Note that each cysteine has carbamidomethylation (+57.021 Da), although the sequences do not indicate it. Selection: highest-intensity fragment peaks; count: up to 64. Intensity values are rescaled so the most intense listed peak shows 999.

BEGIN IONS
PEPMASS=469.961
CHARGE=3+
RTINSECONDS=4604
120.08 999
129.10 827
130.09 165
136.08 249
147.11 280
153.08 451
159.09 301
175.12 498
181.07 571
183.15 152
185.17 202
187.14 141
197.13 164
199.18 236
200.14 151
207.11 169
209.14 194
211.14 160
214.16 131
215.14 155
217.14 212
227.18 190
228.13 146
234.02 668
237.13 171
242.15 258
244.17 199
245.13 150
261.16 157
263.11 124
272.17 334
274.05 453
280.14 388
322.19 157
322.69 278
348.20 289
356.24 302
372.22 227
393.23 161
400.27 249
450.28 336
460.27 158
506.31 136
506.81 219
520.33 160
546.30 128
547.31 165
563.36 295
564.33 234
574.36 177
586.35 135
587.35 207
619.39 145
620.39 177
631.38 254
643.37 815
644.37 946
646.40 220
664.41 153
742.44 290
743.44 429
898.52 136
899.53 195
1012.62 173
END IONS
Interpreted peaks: 147.11 (y1), 261.16 (y2), 244.17 (y4(2+)), 574.36 (y5), 631.38 (y6), 450.28 (b4), 563.36 (b5), 664.41 (b6), 129.10 (y1-H2O), 130.09 (y1-NH3), 520.33 (y10-H2O(2+)), 237.13 (b2-NH3), 217.14 (b4-NH3(2+)), 646.40 (b6-H2O)
Proposed peptide: RPPVLTIGSILNK
Match probability: 0.99
Could also be: -
Share of listed intensity explained: 21%
Backbone bonds with an ion: 8 of 12
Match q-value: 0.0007
Precursor neutral mass: 1406.861 Da

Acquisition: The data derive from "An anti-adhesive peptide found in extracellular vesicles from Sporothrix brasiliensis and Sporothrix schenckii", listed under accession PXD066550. Material from Sporothrix sp. was analysed. Proteolysis was carried out with trypsin. The measurements used Orbitrap Exploris 480 as the mass spectrometer and HCD for fragmentation.